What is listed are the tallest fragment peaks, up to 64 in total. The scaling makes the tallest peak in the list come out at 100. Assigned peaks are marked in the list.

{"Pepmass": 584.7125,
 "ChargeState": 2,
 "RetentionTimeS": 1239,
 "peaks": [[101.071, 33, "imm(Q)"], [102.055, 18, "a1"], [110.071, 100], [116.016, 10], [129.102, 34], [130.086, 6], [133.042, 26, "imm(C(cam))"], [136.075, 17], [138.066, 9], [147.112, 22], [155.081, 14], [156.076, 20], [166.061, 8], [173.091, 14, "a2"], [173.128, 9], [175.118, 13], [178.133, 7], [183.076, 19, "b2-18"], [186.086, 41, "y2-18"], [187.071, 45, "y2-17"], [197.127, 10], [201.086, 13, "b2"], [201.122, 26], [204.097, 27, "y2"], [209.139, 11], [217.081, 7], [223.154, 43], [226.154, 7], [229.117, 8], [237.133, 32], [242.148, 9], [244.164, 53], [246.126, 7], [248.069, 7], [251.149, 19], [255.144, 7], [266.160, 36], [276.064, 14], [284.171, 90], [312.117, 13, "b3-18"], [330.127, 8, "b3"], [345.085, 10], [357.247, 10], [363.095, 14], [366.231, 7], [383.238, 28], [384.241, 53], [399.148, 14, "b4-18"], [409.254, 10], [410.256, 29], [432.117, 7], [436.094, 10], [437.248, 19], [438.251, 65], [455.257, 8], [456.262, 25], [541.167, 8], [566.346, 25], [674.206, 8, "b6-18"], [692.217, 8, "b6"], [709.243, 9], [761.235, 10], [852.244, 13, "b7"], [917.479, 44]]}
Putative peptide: EAESC[Carbamidomethyl]DC[Carbamidomethyl]LQG (fairly high, 90%)
Modified residues: carbamidomethylation on C5 and carbamidomethylation on C7
Molecular formula: C43H69N13O21S2
Calculated monoisotopic mass: 1167.4172 Da
Intensity explained: 22%
Bond coverage: 5 of 9
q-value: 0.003
Measured neutral mass: 1167.410 Da
Stretches of unproven order: E1-A2, S4-D6, Q9-G10

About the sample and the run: The sample derives from Actinia fragacea. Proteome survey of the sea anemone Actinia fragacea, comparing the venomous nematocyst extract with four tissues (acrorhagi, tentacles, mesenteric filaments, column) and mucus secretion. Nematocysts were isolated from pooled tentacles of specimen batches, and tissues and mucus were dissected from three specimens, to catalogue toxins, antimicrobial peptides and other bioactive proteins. Recorded for this sample: extract: SDT buffer protein extract, trypsin digest. Enzyme: trypsin. MS instrument: Q Exactive HF | fragmentation: HCD.